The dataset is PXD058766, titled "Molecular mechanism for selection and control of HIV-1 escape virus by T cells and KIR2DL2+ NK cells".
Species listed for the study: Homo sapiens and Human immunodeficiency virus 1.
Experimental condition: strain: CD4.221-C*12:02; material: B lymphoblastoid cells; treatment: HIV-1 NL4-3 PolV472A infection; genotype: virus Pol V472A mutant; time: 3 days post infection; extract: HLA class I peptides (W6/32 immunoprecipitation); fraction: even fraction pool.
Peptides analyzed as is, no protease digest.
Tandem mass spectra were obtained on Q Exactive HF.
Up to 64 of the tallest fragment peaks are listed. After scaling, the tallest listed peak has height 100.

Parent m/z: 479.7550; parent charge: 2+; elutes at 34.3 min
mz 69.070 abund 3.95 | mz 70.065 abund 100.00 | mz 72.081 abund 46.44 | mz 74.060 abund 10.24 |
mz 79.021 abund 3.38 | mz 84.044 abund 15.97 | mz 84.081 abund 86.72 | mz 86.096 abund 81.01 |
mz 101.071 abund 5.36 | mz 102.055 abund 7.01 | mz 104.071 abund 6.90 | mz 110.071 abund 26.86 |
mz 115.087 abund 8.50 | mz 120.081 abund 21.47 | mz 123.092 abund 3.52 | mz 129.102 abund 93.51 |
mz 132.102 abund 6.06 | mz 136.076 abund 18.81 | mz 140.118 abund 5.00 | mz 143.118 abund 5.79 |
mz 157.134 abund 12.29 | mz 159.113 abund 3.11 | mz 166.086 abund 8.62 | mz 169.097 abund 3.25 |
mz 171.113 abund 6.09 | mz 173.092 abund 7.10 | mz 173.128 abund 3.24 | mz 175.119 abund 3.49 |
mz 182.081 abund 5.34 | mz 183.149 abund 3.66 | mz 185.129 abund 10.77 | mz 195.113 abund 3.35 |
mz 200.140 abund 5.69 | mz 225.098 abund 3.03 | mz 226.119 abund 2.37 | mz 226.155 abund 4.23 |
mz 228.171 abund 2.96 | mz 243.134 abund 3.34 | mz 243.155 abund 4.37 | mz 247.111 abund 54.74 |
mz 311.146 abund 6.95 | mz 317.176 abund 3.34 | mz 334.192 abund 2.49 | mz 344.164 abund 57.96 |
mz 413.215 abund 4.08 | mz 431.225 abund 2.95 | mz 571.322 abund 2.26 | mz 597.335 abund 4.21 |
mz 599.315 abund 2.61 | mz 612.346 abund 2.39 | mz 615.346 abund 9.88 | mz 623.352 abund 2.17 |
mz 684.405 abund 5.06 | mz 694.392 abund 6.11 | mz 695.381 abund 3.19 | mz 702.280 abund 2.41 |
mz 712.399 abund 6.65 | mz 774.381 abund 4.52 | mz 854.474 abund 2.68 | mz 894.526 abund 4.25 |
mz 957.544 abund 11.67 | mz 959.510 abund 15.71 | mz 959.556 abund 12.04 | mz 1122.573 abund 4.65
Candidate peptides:
  IAKSNTPPM | 0.85
Modified residues: none; Precursor error: +0.1 ppm; Matched intensity: 51%; Neutral mass: 957.495 Da; Order not shown by the fragments: I1-A2, K3-T6, P8-M9
Ion assignments:
70.07  immonium P
84.08  immonium K-17
86.10  immonium L/I
344.16  y3
247.11  y2
157.13  a2
185.13  b2
74.06  immonium T
615.35  b6
712.40  b7
694.39  b7-18
684.41  a7
774.38  y7
597.34  b6-18
431.23  internal KSNT